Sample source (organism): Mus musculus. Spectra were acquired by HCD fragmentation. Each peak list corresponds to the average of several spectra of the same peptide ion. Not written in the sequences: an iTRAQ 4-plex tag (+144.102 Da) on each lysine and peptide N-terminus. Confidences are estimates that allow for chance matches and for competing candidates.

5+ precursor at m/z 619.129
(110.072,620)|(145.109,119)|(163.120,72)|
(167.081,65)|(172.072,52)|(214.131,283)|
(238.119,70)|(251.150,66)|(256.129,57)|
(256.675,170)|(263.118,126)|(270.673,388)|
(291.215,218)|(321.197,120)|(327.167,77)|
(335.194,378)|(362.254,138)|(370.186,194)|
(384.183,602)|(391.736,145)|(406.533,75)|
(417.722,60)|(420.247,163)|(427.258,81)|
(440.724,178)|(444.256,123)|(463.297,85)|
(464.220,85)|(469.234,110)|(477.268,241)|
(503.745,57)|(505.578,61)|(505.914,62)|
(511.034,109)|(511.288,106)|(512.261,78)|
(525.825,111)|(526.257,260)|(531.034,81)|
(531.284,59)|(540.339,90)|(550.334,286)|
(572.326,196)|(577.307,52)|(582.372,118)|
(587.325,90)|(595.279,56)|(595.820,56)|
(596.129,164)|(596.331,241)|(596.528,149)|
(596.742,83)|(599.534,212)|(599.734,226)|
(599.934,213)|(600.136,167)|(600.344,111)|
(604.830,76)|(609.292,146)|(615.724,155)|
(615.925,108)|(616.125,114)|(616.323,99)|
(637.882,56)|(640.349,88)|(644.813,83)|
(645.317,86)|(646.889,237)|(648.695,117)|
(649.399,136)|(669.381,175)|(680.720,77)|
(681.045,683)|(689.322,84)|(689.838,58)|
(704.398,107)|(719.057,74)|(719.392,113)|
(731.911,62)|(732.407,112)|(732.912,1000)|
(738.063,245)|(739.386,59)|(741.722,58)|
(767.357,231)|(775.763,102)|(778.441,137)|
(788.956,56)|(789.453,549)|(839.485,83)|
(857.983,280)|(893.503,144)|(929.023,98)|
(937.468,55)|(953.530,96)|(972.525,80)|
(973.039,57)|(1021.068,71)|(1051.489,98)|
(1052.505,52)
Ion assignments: y1 at 291.22; y2 at 362.25; y3 at 463.30; y4 at 550.33; y5 at 649.40; y6 at 778.44; y7++ at 525.83; y8++ at 582.37; y9++ at 646.89; y10++ at 704.40; y11++ at 732.91; y12++ at 789.45; y13++ at 857.98; y13+++ at 572.33; y14++ at 893.50; y15++ at 929.02; y16++ at 972.53; y16+++ at 648.70; y17++ at 1021.07; y17+++ at 681.05; y18+++ at 719.06; y19+++ at 738.06; y20+++ at 775.76; b3++ at 263.12; b5 at 767.36; b5++ at 384.18; b6++ at 440.72; b7 at 937.47; b7++ at 469.23; b8 at 1051.49; b8++ at 526.26; b13+++ at 505.58; y9-H2O++ at 637.88; b3-H3PO4 at 427.26; b3-H3PO4++ at 214.13; b4-H3PO4 at 540.34; b4-H3PO4++ at 270.67; b5-H3PO4 at 669.38; b5-H3PO4++ at 335.19; b6-H3PO4++ at 391.74; b7-H3PO4 at 839.49; b7-H3PO4++ at 420.25; b8-H3PO4 at 953.53; b8-H3PO4++ at 477.27; b10-H2O++ at 609.29; b11-H3PO4++ at 604.83; b11-H2O++ at 644.81; b12-H3PO4++ at 640.35; precursor-H3PO4^5 at 599.53; precursor-NH3^5 at 615.72; internal GN at 172.07; internal PSA-H2O at 238.12; internal HL at 251.15; internal PSA at 256.13; internal PSAA at 327.17; internal PSAAH at 464.22; internal PSAAHL at 577.31; imm. H at 110.07; cleaved tag at 145.11; b13+++ isotope at 505.91; precursor-H3PO4^5 isotope at 599.73; precursor-H3PO4^5 2nd isotope at 599.93; precursor-H3PO4^5 3rd isotope at 600.14; precursor-NH3^5 isotope at 615.93; precursor-NH3^5 2nd isotope at 616.13; precursor-NH3^5 3rd isotope at 616.32; b11-H2O++ isotope at 645.32; y18+++ isotope at 719.39; y16++ isotope at 973.04; b8 isotope at 1052.51
Peptide: RGS(ph)LELGNPSAAHLGDELKEVSTAK
Probability: 99%
Alternatives: none in contention
Mods: phosphorylation on S3
Formula: C121[13C]9H220N36[15N]3O45P
Monoisotopic mass: 3090.6076 Da
Matched intensity: 81%
Bond coverage: 21 of 24
Residues the ladder does not order: R1-S3, L4-E5